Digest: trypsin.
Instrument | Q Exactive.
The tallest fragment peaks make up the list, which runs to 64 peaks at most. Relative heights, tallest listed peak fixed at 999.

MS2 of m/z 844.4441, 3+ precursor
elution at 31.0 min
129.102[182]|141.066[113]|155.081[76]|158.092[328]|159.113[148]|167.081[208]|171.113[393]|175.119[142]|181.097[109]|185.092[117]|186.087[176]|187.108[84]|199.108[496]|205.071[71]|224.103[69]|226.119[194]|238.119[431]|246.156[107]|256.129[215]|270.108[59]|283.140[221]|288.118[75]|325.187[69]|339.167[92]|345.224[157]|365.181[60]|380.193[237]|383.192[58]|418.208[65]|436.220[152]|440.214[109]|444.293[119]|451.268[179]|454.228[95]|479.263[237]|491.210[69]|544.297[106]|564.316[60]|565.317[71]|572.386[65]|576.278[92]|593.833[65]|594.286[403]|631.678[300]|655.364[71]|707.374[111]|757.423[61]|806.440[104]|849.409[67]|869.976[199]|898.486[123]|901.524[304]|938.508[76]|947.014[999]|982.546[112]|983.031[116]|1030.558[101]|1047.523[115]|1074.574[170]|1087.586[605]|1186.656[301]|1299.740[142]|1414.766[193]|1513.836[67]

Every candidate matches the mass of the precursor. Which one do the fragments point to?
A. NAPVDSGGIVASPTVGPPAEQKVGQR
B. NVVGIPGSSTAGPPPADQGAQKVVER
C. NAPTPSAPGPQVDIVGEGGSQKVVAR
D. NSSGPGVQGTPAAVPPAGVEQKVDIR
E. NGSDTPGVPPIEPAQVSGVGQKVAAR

Answer: C, NAPTPSAPGPQVDIVGEGGSQKVVAR. Matched b and y ions stand at 3 for A, 1 for B, 22 for C, 1 for D and 2 for E.

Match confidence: 0.99
Marked peaks: 175.119: y1; 246.156: y2; 345.224: y3; 444.293: y4; 572.386: y5; 901.524: y9; 451.268: y9++; 1030.558: y10; 1087.586: y11; 544.297: y11++; 1186.656: y12; 593.833: y12++; 1299.740: y13; 1414.766: y14; 1513.836: y15; 757.423: y15++; 869.976: y17++; 898.486: y18++; 947.014: y19++; 1074.574: y22++; 186.087: b2; 283.140: b3; 938.508: y19-NH3++; 158.092: a2; 155.081: int(PG); 167.081: int(PS-H2O); 171.113: int(VA); 181.097: int(PT-H2O); 185.092: int(PS); 199.108: int(PT); 226.119: int(PQ); 238.119: int(PSA-H2O); 256.129: int(PSA); 325.187: int(PQV); 380.193: int(PGPQ); 383.192: int(PTPS); 440.214: int(PQVD); 454.228: int(PTPSA); 479.263: int(PGPQV); 594.286: int(PGPQVD)